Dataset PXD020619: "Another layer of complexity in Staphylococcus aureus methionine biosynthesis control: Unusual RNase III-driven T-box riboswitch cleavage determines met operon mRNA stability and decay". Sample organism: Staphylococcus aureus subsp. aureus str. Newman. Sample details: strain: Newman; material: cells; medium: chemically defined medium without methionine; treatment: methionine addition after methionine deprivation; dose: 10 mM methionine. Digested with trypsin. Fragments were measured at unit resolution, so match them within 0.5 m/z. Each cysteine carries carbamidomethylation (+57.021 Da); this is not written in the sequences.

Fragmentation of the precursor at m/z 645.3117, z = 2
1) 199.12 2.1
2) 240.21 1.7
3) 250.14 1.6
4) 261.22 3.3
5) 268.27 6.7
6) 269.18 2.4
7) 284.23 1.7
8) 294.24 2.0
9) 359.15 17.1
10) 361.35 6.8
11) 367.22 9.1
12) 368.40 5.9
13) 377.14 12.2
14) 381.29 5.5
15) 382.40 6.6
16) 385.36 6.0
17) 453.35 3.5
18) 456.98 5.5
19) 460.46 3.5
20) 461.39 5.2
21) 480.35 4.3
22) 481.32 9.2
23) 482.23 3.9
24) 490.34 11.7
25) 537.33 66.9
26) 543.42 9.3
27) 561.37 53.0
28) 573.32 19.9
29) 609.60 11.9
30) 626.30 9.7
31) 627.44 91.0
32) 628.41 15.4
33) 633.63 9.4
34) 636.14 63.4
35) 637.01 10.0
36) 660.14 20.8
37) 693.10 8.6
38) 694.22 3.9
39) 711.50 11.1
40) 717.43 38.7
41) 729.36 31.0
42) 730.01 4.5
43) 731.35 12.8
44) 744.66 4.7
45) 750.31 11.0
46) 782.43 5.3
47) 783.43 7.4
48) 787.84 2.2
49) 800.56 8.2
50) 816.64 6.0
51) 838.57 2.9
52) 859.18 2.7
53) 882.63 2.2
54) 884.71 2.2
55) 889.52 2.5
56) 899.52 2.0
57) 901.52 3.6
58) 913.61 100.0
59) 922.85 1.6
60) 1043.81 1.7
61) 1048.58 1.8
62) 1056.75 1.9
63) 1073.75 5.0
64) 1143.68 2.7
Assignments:
b2-H2O	199.12
y2	261.22
b3-H2O	359.15
b3	377.14
y4	490.34
y10^2+	537.33
y5-H2O	543.42
y5	561.37
b5	573.32
precursor-H2O^2+	636.14
b7-H2O	711.50
y7	717.43
b7	729.36
b8-H2O	782.43
b8-NH3	783.43
b8	800.56
y8	816.64
b9	901.52
y9	913.61
b11	1143.68
Plausible peptides:
#1 DTCPVGVATQNK (prob. 99%)
Modified residues: only the fixed ones; Precursor mass error: +0.5 ppm; Explained intensity: 59%; Cleavages seen: 9 of 11; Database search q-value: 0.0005; Source protein: Glutamate synthase, large subunit (gltB, A0A0H3KEH4); Measured neutral mass: 1288.609 Da; Order taken from the database: D1-T2, G6-V7